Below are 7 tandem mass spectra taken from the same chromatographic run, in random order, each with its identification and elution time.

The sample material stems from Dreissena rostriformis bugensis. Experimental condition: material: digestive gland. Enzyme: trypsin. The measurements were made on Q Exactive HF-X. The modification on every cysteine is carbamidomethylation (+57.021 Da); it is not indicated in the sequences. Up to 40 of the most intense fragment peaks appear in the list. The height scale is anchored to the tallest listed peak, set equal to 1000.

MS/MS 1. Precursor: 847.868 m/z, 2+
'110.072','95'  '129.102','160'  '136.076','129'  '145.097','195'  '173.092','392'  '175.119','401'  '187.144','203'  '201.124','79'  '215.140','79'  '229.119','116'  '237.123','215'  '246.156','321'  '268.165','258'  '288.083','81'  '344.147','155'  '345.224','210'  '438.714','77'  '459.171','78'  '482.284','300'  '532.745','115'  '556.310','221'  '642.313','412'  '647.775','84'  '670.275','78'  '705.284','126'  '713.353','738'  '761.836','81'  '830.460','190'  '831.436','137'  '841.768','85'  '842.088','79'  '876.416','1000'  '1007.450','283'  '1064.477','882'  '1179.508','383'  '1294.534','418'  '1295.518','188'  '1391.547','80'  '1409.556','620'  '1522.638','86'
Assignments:
ion	m/z
y1+	175.119
y2+	246.156
y3+	345.224
y4+	482.284
y5+	642.313
y6+	713.353
y7+	876.416
y7++	438.714
y8+	1007.450
y9+	1064.477
y9++	532.745
y10+	1179.508
y11+	1294.534
y11++	647.775
y12+	1409.556
y12++	705.284
y13+	1522.638
b2+	173.092
y12-H2O+	1391.547
b3-H2O+	268.165
b7-H2O+	670.275
a2+	145.097
int(TI-CO)	187.144
int(ID-CO)	201.124
int(TI)	215.140
int(ID)	229.119
int(DDG)	288.083
int(IDD)	344.147
int(IDDD)	459.171
imm(H)	110.072
imm(Y)	136.076
Top hit: ATIDDDGMYACHVAR - very strong
RT: 61.8 min

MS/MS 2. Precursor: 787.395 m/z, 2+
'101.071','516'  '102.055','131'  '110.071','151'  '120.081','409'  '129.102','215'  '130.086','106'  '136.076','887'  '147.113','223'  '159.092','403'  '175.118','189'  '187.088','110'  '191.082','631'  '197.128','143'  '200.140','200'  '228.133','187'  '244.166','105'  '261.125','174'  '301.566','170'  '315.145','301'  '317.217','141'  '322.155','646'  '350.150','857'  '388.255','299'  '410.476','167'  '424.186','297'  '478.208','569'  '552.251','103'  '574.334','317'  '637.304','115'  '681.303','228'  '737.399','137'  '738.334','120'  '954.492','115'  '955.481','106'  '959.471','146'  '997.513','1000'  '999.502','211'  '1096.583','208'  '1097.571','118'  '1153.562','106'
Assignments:
ion	m/z
y1+	147.113
y3+	317.217
y4+	388.255
y5+	574.334
y6+	737.399
y8+	997.513
y9+	1096.583
b2+	350.150
b3+	478.208
y1-H2O+	129.102
y1-NH3+	130.086
a2+	322.155
int(VP)	197.128
int(QV-CO)	200.140
int(QV)	228.133
int(PY)	261.125
int(WQ)	315.145
int(PYY)	424.186
int(PYYWA)	681.303
imm(Q)	101.071
imm(Y)	136.076
imm(W)	159.092
Top hit: YWQVPYYWAGIK - very strong
RT: 136.8 min

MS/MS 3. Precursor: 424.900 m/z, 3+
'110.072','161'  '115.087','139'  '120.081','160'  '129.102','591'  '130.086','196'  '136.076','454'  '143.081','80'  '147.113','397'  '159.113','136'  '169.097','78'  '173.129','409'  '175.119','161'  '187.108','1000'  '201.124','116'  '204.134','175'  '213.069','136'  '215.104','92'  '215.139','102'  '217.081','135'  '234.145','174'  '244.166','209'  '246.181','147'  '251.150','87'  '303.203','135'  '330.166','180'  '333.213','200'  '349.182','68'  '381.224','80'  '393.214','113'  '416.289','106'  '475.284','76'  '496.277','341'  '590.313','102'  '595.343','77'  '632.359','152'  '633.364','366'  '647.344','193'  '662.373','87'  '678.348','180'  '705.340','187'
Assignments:
ion	m/z
y1+	147.113
y2+	246.181
y3+	333.213
y4+	496.277
y5+	595.343
b3+	393.214
b6+	678.348
y1-H2O+	129.102
y1-NH3+	130.086
imm(Y)	136.076
Top hit: KTYLGDVYSVK - very strong
RT: 64.5 min

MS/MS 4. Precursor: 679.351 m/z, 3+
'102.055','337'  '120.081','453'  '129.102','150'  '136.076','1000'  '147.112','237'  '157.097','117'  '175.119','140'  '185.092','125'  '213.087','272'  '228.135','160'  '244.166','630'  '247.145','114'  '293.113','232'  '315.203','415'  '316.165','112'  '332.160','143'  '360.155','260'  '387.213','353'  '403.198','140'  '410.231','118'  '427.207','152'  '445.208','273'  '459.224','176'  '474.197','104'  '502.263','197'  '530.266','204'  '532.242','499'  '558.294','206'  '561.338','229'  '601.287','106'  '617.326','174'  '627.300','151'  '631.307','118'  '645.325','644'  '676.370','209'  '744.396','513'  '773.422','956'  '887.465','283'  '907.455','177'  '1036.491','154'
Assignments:
ion	m/z
y1+	147.112
y2+	244.166
y3+	315.203
y5+	561.338
y6+	676.370
y7+	773.422
y7++	387.213
y8+	887.465
b2+	185.092
b3+	332.160
b4+	403.198
b5+	532.242
b6+	645.325
b7+	744.396
b8+	907.455
b9+	1036.491
y1-H2O+	129.102
a2+	157.097
a6+	617.326
int(PD)	213.087
int(LN)	228.135
int(FV)	247.145
int(YE)	293.113
int(PFA)	316.165
int(PDF)	360.155
int(PFAE)	445.208
int(PDFV)	459.224
int(NPDF)	474.197
int(PFAEI)	558.294
imm(E)	102.055
imm(F)	120.081
imm(Y)	136.076
Top hit: SPFAEIVYELNPDFVAPK - very strong
RT: 161.4 min

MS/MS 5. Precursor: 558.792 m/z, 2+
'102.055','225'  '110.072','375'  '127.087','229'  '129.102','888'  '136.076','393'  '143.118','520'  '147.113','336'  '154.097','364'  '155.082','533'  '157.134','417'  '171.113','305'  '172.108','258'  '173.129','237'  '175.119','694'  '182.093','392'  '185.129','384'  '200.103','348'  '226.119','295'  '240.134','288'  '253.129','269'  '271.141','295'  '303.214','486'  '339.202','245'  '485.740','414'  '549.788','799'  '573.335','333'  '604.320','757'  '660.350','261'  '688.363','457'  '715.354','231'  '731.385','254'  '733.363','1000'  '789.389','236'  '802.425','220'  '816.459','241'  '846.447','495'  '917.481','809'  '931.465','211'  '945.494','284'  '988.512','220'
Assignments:
ion	m/z
y1+	147.113
y2+	303.214
y4+	604.320
y5+	733.363
y6+	846.447
y7+	917.481
b2+	200.103
b3+	271.141
b8++	485.740
y1-H2O+	129.102
y5-H2O+	715.354
b2-H2O+	182.093
b3-H2O+	253.129
a2+	172.108
prec-H2O++	549.788
int(AL-CO)	157.134
int(AL)	185.129
imm(E)	102.055
Top hit: QAALEWDRK - very strong
RT: 48.2 min

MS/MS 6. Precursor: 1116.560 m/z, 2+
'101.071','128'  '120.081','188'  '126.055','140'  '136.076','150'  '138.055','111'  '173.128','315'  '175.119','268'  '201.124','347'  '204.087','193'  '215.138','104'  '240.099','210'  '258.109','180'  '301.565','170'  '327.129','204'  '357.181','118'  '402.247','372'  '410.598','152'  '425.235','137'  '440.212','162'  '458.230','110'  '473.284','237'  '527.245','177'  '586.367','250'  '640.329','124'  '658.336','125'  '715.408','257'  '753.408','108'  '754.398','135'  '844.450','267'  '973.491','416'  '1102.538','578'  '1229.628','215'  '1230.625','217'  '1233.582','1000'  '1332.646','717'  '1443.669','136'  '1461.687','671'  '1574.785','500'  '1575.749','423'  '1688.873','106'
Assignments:
ion	m/z
y1+	175.119
y3+	402.247
y4+	473.284
y5+	586.367
y6+	715.408
y7+	844.450
y8+	973.491
y9+	1102.538
y10+	1233.582
y11+	1332.646
y12+	1461.687
y13+	1574.785
b2+	201.124
b4+	458.230
b6+	658.336
y12-H2O+	1443.669
b4-H2O+	440.212
b5-H2O+	527.245
b6-H2O+	640.329
b7-H2O+	753.408
b7-NH3+	754.398
a2+	173.128
int(EQ-H2O)	240.099
int(EQ)	258.109
imm(Q)	101.071
Top hit: TVEQSLLEVMEEEELANLR - very strong
RT: 165.9 min

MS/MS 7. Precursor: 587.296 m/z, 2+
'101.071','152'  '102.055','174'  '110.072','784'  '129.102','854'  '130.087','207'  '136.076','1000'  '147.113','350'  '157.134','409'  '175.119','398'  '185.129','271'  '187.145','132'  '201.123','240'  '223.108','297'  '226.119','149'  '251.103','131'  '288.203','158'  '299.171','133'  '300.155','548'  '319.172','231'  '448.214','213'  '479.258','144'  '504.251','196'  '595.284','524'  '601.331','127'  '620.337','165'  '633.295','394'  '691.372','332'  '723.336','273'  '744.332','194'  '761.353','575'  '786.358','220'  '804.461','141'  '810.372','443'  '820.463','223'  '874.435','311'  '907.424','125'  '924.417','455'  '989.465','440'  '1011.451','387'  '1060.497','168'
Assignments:
ion	m/z
y1+	175.119
y4+	504.251
y5+	633.295
y6+	761.353
y7+	874.435
y8+	989.465
y9+	1060.497
b2+	185.129
b3+	300.155
y6-NH3+	744.332
a2+	157.134
imm(Q)	101.071
imm(E)	102.055
Top hit: LADIQENSQR - very strong
RT: 39.1 min